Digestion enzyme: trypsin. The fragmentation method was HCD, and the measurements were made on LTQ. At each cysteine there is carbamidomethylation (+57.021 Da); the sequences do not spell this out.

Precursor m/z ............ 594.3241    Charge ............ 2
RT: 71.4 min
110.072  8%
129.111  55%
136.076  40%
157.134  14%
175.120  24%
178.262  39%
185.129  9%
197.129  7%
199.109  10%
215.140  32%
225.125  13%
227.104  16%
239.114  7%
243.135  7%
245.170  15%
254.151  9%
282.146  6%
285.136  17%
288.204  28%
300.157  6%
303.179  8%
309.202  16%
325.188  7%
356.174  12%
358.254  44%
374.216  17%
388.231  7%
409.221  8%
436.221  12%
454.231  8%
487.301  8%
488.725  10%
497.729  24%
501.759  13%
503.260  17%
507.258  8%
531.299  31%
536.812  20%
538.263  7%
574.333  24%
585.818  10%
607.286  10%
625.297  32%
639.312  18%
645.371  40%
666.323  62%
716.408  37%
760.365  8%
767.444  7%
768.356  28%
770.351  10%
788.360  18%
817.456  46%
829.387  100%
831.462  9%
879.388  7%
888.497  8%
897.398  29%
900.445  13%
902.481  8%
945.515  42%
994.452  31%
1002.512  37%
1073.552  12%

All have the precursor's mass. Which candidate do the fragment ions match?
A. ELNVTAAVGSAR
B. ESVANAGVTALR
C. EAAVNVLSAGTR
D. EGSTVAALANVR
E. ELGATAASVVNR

ELGATAASVVNR, choice E.

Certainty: firm
Peak annotations: y8 at 817.456, y10 at 945.515, y6 at 645.371, y7 at 716.408, a2 at 215.140, y5 at 574.333, y1 at 175.120, b2-H2O at 225.125, prec-NH3++ at 585.818, b5-H2O at 454.231, y9 at 888.497, y4 at 487.301, b2 at 243.135, y3 at 388.231, b3 at 300.157, b3-H2O at 282.146